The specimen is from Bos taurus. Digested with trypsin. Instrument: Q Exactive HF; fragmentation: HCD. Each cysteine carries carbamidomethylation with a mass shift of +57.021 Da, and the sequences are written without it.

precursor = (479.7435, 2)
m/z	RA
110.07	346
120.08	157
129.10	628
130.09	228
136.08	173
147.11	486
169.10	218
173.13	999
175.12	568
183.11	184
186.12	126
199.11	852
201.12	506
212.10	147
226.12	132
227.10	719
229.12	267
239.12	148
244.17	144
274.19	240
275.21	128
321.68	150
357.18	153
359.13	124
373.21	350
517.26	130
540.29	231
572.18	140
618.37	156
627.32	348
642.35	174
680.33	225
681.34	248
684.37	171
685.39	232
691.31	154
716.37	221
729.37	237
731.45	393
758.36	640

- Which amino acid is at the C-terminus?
  Arginine, R.

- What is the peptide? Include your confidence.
  TVMSHIDR - 99%

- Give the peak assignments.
  173.13 a2
758.36 y6
175.12 y1
201.12 b2
627.32 y5
110.07 imm(H)
540.29 y4
183.11 b2-H2O

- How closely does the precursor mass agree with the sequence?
  Taking 479.7424 as the calculated m/z, the error equals +2.3 ppm.